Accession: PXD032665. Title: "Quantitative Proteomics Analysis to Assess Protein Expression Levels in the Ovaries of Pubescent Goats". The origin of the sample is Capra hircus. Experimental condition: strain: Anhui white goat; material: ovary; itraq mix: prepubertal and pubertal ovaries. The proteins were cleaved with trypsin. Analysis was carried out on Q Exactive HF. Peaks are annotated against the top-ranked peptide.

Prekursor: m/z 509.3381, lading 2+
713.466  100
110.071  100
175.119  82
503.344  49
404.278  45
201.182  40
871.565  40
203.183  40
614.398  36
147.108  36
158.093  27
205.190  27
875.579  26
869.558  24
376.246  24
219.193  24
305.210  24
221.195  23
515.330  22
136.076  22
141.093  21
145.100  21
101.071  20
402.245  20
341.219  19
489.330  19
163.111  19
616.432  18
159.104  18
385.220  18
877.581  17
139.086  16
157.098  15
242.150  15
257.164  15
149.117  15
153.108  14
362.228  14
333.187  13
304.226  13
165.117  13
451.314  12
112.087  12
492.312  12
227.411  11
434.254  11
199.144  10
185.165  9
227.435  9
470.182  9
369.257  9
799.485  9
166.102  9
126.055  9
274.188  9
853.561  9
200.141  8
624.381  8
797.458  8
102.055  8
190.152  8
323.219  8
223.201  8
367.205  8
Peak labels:
m/z 175.119: y1
m/z 402.245: y4
m/z 515.330: y5
m/z 614.398: y6
m/z 404.278: b1
m/z 503.344: b2
m/z 616.432: b3
m/z 158.093: y1-NH3
m/z 385.220: y4-NH3
m/z 341.219: int LAVG
m/z 112.087: immonium R-NH3
m/z 305.210: whole tag
Sequences that fit:
#1 [iTRAQ8plex]-VVLAVGR | 0.75
Precursor neutral mass: 1016.662 Da